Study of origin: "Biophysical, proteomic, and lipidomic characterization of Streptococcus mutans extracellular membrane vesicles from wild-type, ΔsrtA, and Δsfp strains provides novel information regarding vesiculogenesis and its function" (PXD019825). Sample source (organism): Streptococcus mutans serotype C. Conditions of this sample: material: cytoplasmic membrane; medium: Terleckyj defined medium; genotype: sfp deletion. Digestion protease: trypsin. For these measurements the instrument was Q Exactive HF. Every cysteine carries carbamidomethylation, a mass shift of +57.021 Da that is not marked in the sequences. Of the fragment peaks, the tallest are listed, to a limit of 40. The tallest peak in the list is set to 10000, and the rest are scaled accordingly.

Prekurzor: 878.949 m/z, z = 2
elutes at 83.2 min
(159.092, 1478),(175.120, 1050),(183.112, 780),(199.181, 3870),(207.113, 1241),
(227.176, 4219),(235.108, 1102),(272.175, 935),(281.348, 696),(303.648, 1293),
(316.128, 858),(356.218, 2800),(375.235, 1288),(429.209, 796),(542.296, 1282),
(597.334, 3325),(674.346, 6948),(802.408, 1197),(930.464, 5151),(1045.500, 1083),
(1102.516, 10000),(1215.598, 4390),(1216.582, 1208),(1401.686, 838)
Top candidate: ILEWLGN(+0.98)GAQPSDTVR (99%)
Modified residues: deamidation on N7 | From protein: Small ribosomal subunit protein bS16 (rpsP, Q8DUN9) | Protein positions: 56-71 | Organism: Streptococcus mutans | Residues the ladder does not order: G8-A9, P11-D13, T14-V15
Ion assignments: 1102.52 is y11+, 674.35 is y6+, 930.46 is y9+, 1215.60 is y12+, 227.18 is b2+, 199.18 is a2+, 356.22 is b3+, 159.09 is immonium W, 375.24 is y3+, 542.30 is b4+, 802.41 is y7+, 1045.50 is y10+, 175.12 is y1+, 316.13 is internal EW, 1401.69 is y13+